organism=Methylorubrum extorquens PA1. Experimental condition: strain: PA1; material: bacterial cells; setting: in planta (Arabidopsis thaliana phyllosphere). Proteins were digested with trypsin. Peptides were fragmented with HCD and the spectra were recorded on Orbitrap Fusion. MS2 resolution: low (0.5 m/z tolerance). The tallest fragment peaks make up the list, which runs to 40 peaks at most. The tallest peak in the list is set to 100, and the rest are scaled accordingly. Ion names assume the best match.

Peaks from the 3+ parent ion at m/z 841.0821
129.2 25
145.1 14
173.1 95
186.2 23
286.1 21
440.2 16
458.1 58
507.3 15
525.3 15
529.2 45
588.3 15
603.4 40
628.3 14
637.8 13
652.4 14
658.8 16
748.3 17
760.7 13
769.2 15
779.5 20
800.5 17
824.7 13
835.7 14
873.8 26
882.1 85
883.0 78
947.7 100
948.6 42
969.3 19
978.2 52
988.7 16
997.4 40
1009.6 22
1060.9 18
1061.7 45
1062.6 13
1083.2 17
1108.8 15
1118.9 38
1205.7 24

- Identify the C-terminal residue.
  It is lysine (K).

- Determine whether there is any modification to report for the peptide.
  Yes. The peptide carries the following: carbamylation on the N-terminus.

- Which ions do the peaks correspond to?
  779.5 y6+; 1061.7 y9+ +PAN; 882.1 y15++; 947.7 y16++ +M; 997.4 y17++ +V; 1060.9 y19++ +GA; 1118.9 y20++ +D; 173.1 b1+ +[Carbamyl]-E; 286.1 b2+ +I; 458.1 b4+ +DG; 529.2 b5+ +A; 628.3 b6+ +V; 129.2 y1-H2O+; 145.1 a1+; 440.2 y3+ or b4-H2O+; 588.3 y10++ or y15+++; 1062.6 y9+ isotope

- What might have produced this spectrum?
  [Carbamyl]-EIDGAVMPQQFSNPANPEIHRK
Chance of being right: 90%

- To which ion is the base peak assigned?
  The peak at m/z 947.7 is assigned to y16++, which represents the last 16 residues (MPQQFSNPANPEIHRK), charge 2+.

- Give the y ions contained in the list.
  y6, y9, y15, y16, y17, y19 and y20.

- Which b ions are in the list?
  b1, b2, b4, b5 and b6.

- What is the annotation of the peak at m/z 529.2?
  The peak at m/z 529.2 is the ion b5+, which here means the first 5 residues (EIDGA), charge 1+.